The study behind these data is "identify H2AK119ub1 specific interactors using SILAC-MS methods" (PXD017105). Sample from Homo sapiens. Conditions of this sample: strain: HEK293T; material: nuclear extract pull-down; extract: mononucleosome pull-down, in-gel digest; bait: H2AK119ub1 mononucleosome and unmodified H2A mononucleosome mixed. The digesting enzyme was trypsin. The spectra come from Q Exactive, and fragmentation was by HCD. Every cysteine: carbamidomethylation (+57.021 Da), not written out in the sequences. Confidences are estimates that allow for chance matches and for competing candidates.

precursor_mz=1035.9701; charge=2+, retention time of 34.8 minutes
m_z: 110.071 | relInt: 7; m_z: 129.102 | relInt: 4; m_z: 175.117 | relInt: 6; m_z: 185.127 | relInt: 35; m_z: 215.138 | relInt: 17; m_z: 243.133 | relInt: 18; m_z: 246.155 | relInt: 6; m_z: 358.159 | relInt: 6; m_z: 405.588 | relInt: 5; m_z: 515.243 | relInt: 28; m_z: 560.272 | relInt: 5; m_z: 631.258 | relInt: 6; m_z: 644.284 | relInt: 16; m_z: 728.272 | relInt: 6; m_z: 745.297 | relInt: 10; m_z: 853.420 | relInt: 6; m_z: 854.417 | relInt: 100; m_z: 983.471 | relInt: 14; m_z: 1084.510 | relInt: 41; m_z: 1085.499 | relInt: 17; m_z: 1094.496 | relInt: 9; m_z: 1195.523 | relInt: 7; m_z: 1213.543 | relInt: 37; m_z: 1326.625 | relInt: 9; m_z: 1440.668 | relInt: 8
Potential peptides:
1) IEDSGENLETEPLESQDR(+10) - 99%
Modified residues: a heavy SILAC label on R18 | Elemental formula: C77[13C]6H133N19[15N]4O38 | Error: -0.4 ppm | Share of listed intensity explained: 83% | Backbone bonds with an ion: 11 of 17 | From protein: Ribonuclease P protein subunit p38 (RPP38, P78345) | Protein positions: 212-229 | Taxon: Homo sapiens | Stretches of unproven order: I1-E2, S4-E6, P12-L13, S15-D17
Annotation: {"185.127": "y1+", "515.243": "y4+", "644.284": "y5+", "854.417": "y7+", "983.471": "y8+", "1084.510": "y9+", "1213.543": "y10+", "1326.625": "y11+", "1440.668": "y12+", "243.133": "b2+", "358.159": "b3+", "631.258": "b6+", "745.297": "b7+", "728.272": "b7-NH3+", "215.138": "a2+"}